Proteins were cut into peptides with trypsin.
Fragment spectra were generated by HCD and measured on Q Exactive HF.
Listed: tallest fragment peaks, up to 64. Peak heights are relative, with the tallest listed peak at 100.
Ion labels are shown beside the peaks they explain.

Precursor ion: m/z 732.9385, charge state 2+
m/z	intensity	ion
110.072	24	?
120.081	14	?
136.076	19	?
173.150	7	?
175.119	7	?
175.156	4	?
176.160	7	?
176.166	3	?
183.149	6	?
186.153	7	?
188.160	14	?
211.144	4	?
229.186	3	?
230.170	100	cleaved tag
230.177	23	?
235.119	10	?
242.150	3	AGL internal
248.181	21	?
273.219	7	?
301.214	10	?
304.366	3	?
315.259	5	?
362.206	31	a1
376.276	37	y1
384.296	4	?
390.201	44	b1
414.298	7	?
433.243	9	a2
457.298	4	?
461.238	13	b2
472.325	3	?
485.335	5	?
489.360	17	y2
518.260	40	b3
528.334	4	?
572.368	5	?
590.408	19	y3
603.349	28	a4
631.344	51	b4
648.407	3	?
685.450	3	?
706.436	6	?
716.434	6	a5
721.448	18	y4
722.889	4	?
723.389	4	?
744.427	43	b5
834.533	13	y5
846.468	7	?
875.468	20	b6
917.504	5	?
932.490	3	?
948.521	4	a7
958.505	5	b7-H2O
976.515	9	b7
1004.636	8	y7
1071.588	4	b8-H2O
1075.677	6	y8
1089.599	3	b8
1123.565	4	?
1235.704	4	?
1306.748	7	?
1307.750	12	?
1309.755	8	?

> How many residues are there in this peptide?
Length: 9 residues.

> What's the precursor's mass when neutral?
1463.862 Da, calculated as (m/z − 1.00728) × 2.

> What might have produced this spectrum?
[TMT6plex]-C[Carbamidomethyl]AGLLMTLK[TMT6plex], probability 0.99

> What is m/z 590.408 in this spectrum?
That's y3 at m/z 590.408, in other words the last 3 residues (TLK), charge 1+.

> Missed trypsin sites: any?
None.

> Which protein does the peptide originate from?
Argininosuccinate lyase (ASL, P04424), residues 307 to 315.